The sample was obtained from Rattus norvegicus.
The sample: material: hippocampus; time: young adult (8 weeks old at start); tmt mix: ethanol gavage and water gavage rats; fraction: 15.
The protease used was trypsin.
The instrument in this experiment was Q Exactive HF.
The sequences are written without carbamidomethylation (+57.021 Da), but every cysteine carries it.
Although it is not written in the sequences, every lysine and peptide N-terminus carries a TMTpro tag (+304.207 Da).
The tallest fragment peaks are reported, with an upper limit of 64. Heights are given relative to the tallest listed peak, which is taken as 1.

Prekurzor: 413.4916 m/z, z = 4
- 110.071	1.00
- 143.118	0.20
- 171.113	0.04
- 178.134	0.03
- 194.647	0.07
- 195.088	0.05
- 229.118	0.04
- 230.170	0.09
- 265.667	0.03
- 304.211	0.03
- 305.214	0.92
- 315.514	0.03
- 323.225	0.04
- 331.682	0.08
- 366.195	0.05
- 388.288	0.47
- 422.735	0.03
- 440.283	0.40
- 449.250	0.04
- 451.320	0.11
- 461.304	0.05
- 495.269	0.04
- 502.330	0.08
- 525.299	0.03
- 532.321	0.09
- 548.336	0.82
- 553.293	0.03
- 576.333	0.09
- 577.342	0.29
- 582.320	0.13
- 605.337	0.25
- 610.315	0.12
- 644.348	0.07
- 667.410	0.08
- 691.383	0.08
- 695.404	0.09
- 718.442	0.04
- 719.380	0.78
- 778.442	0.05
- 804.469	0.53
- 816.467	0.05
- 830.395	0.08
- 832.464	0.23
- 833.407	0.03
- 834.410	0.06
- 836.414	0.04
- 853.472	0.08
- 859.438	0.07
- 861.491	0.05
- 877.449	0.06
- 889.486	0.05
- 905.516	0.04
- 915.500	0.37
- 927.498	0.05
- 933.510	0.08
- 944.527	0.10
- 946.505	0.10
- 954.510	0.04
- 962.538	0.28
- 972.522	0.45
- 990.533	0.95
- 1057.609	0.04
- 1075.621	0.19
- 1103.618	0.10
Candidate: HYGGLTGLN[Ammonia-loss]K
Conf.: 0.90
Modifications: ammonia loss on N9; Bond coverage: 8 of 9; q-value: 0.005; Observed mass: 1649.937 Da; Order not fixed by the main ion series: H1-Y2
Fragment annotation:
| m/z | ion |
|---|---|
| 110.071 | Imm-H |
| 990.533 | b7 |
| 305.214 | tag ion |
| 548.336 | y2 |
| 719.380 | b4 |
| 804.469 | a5 |
| 972.522 | b7-H2O |
| 915.500 | b6-H2O |
| 577.342 | a2 |
| 962.538 | a7 |
| 605.337 | b2 |
| 832.464 | b5 |
| 143.118 | int GL-CO |
| 1075.621 | a8 |
| 451.320 | y1 |
| 1103.618 | b8 |
| 331.682 | b3²⁺ |
| 933.510 | b6 |
| 691.383 | a4 |
| 644.348 | b3-H2O |
| 171.113 | int GL |
| 905.516 | a6 |
| 718.442 | y4 |